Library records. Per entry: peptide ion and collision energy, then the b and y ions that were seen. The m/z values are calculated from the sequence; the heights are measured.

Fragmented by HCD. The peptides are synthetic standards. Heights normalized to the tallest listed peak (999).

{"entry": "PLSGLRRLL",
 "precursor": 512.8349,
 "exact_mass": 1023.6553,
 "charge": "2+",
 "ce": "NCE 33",
 "peak_list": [[132.102, 433, "y1"], [211.144, 999, "b2"], [245.186, 133, "y2"], [298.176, 233, "b3"], [390.746, 866, "b7²⁺"], [401.287, 200, "y3"], [407.767, 300, "y7²⁺"], [447.288, 500, "b8²⁺"], [464.309, 300, "y8²⁺"], [624.383, 100, "b6"], [727.494, 100, "y6"], [780.484, 100, "b7"], [814.526, 400, "y7"], [927.610, 166, "y8"]]}

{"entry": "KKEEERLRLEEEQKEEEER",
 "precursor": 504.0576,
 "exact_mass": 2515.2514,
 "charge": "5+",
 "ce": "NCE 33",
 "peak_list": [[129.102, 999, "b2²⁺"], [175.119, 370, "y1"], [217.106, 10, "y3²⁺"], [257.197, 20, "b2"], [258.145, 20, "b4²⁺"], [304.162, 290, "y2"], [410.196, 60, "y6²⁺"], [433.204, 290, "y3"], [437.917, 30, "b10³⁺"], [457.259, 20, "b7²⁺"], [480.932, 40, "b11³⁺"], [515.282, 60, "b4"], [523.946, 180, "b12³⁺"], [562.247, 619, "y4"], [566.632, 160, "b13³⁺"], [609.330, 50, "b14³⁺"], [691.289, 350, "y5"], [720.894, 30, "b11²⁺"], [754.028, 30, "y17³⁺"], [785.415, 220, "b12²⁺"], [819.384, 30, "y6"], [849.444, 80, "b13²⁺"]]}

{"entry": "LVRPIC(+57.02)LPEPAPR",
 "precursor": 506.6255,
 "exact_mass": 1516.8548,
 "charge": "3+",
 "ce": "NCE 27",
 "peak_list": [[175.119, 10, "y1"], [213.160, 30, "b2"], [220.634, 110, "y4²⁺"], [272.172, 20, "y2"], [333.682, 410, "y6²⁺"], [343.209, 10, "y3"], [369.261, 30, "b3"], [370.218, 330, "b6²⁺"], [390.224, 30, "y7²⁺"], [426.760, 160, "b7²⁺"], [440.262, 879, "y4"], [475.286, 50, "b8²⁺"], [539.807, 10, "b9²⁺"], [569.304, 90, "y5"], [579.398, 120, "b5"], [653.358, 50, "y11²⁺"], [666.357, 999, "y6"], [702.893, 20, "y12²⁺"], [739.428, 380, "b6"], [779.441, 30, "y7"], [852.512, 440, "b7"], [1078.608, 30, "b9"]]}

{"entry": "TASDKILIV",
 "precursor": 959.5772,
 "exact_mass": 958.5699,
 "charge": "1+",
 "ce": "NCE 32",
 "peak_list": [[173.092, 130, "b2"], [260.124, 50, "b3"], [375.151, 260, "b4"], [503.246, 380, "b5"], [585.433, 40, "y5"], [616.330, 999, "b6"], [729.414, 779, "b7"], [842.498, 310, "b8"]]}

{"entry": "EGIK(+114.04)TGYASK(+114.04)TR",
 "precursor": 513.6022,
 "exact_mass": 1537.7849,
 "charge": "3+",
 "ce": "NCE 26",
 "peak_list": [[175.119, 30, "y1"], [187.071, 40, "b2"], [259.656, 30, "y3²⁺"], [276.167, 230, "y2"], [300.155, 30, "b3"], [303.172, 280, "y4²⁺"], [338.690, 380, "y5²⁺"], [420.222, 90, "y6²⁺"], [448.733, 80, "y7²⁺"], [467.735, 30, "b8²⁺"], [499.257, 100, "y8²⁺"], [518.305, 210, "y3"], [542.293, 30, "b4"], [605.337, 999, "y4"], [620.326, 280, "y9²⁺"], [632.320, 30, "b10²⁺"], [643.341, 30, "b5"], [676.374, 759, "y5"], [676.868, 50, "y10²⁺"], [700.362, 40, "b6"], [705.378, 70, "y11²⁺"], [839.437, 110, "y6"], [863.426, 100, "b7"], [896.458, 80, "y7"], [934.463, 40, "b8"], [997.506, 30, "y8"], [1021.495, 30, "b9"]]}

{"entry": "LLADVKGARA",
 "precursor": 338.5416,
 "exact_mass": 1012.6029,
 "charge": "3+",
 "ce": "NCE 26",
 "peak_list": [[227.175, 110, "b2"], [251.658, 200, "y5²⁺"], [301.193, 519, "y6²⁺"], [317.193, 30, "y3"], [358.706, 360, "y7²⁺"], [374.215, 999, "y4"], [394.225, 859, "y8²⁺"], [413.239, 30, "b4"], [450.767, 699, "y9²⁺"], [502.310, 639, "y5"], [601.378, 240, "y6"], [716.405, 300, "y7"], [787.442, 80, "y8"]]}

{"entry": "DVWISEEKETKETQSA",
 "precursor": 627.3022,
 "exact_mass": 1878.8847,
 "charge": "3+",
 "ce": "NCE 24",
 "peak_list": [[177.087, 90, "y2"], [215.103, 210, "b2"], [401.182, 140, "b3"], [406.193, 10, "y4"], [514.266, 30, "b4"], [575.783, 20, "y10²⁺"], [640.304, 30, "y11²⁺"], [663.331, 20, "y6"], [683.820, 390, "y12²⁺"], [737.857, 10, "b12²⁺"], [740.362, 370, "y13²⁺"], [764.378, 20, "y7"], [833.402, 999, "y14²⁺"], [852.410, 30, "b14²⁺"], [893.421, 10, "y8"], [895.926, 20, "b15²⁺"]]}

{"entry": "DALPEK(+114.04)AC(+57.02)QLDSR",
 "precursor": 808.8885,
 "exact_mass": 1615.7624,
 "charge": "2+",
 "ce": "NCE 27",
 "peak_list": [[187.071, 50, "b2"], [262.151, 60, "y2"], [300.155, 30, "b3"], [377.178, 30, "y3"], [490.262, 20, "y4"], [546.267, 20, "y8²⁺"], [618.321, 10, "y5"], [659.314, 999, "y10²⁺"], [715.856, 130, "y11²⁺"], [751.375, 10, "y12²⁺"], [778.351, 40, "y6"], [839.426, 10, "b7"], [849.388, 90, "y7"], [1091.526, 40, "y8"], [1220.569, 30, "y9"], [1317.622, 240, "y10"], [1355.626, 10, "b11"]]}

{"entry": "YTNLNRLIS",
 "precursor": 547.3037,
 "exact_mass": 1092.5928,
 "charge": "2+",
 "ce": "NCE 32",
 "peak_list": [[106.050, 20, "y1"], [219.134, 60, "y2"], [265.118, 220, "b2"], [379.161, 60, "b3"], [381.698, 120, "b6²⁺"], [488.319, 50, "y4"], [602.362, 380, "y5"], [715.446, 270, "y6"], [762.389, 200, "b6"], [829.489, 999, "y7"], [875.473, 370, "b7"], [930.537, 370, "y8"], [988.557, 40, "b8"]]}